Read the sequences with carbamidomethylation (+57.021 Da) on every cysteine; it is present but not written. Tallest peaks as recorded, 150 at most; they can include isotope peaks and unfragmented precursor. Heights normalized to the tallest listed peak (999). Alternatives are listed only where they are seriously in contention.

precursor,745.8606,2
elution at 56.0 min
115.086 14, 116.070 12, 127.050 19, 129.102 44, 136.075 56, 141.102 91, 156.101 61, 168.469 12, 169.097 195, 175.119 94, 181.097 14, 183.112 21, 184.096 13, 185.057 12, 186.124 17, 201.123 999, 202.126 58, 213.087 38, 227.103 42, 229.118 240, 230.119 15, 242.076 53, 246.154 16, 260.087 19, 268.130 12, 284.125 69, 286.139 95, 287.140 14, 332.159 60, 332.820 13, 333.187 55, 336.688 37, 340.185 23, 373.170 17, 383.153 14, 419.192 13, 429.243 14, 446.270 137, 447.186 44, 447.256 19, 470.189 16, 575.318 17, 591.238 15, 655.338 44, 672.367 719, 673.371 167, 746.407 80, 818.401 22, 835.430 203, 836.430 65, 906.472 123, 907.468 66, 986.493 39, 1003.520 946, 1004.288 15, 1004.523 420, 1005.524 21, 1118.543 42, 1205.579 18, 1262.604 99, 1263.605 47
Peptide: not identified
Measured neutral mass: 1489.707 Da

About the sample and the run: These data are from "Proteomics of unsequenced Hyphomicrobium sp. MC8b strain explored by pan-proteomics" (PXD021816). Material from Hyphomicrobium sp. MC8b was analysed. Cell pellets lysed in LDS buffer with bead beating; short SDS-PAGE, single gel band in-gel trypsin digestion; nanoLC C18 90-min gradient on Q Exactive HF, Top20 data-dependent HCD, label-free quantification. Sample details: strain: MC8b; material: cells; medium: mineral minimal medium; time: exponential phase; genome: PRJEB40967. Enzyme: trypsin. Note that the instrument was Q Exactive HF.